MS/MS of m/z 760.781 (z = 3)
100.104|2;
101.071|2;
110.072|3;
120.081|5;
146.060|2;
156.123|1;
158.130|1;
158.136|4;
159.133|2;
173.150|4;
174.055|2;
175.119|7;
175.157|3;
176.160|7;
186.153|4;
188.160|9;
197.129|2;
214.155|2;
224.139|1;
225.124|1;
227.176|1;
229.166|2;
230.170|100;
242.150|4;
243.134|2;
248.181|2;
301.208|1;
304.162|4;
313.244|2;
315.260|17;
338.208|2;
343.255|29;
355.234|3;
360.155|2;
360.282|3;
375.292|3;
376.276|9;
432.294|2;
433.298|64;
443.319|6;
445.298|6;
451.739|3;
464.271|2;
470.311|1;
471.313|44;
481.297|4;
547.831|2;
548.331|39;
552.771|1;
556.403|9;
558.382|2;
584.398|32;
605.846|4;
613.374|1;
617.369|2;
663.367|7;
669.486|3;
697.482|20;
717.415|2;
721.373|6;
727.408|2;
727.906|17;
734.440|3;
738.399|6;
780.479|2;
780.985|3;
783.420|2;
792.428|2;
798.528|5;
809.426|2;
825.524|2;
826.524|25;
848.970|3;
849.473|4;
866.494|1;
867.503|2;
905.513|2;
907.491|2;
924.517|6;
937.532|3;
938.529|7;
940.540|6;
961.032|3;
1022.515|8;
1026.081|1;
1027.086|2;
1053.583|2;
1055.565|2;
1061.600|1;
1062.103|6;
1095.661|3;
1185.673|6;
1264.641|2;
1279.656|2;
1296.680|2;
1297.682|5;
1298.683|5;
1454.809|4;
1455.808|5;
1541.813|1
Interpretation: [TMT6plex]-LQLLEPFDK[TMT6plex]W[Trp->Kynurenin]DGK[TMT6plex] 0.85
Calculated mass: 2279.3134 Da | Intensity explained: 70% | Bonds covered: 10 of 12 | Taxon: Mus musculus | Measured neutral mass: 2279.321 Da | Order not shown by the fragments: P6-F7, W10-D11
Marked peaks:
mz,ion
376.276,y1
433.298,y2
738.399,y4
1095.661,y5
605.846,y6^2+
1454.809,y8
727.906,y8^2+
792.428,y9^2+
848.970,y10^2+
905.513,y11^2+
343.255,b1
471.313,b2
584.398,b3
697.482,b4
826.524,b5
1185.673,b8
924.517,b11^2+
721.373,y4-NH3
783.420,y9-H2O^2+
961.032,y12-NH3^2+
315.260,a1
443.319,a2
556.403,a3
669.486,a4
798.528,a5
214.155,internal QL-CO
225.124,internal LE-H2O
227.176,internal LL
242.150,internal QL
243.134,internal LE
355.234,internal QLL
360.155,internal PFD
663.367,internal DK[TMT6plex]W[Trp->Kynurenin]
717.415,internal PFDK[TMT6plex]
907.491,internal PFDK[TMT6plex]W[Trp->Kynurenin]
1022.515,internal PFDK[TMT6plex]W[Trp->Kynurenin]D
101.071,Imm-Q
120.081,Imm-F
230.170,tag ion
849.473,y10^2+ isotope
1455.808,y8 isotope

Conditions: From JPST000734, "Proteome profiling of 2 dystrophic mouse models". Species: Mus musculus. Conditions of this sample: strain: C57BL/6 background; material: tibialis anterior muscle; health: mixed: healthy and Duchenne muscular dystrophy models; time: 16 weeks of age; multiplexed genotypes: wild type, mdx, mdx52 (3 mice each); fraction: IEF fraction 63. Peptides were generated by digestion with trypsin. Fragmentation: HCD; instrument: Q Exactive.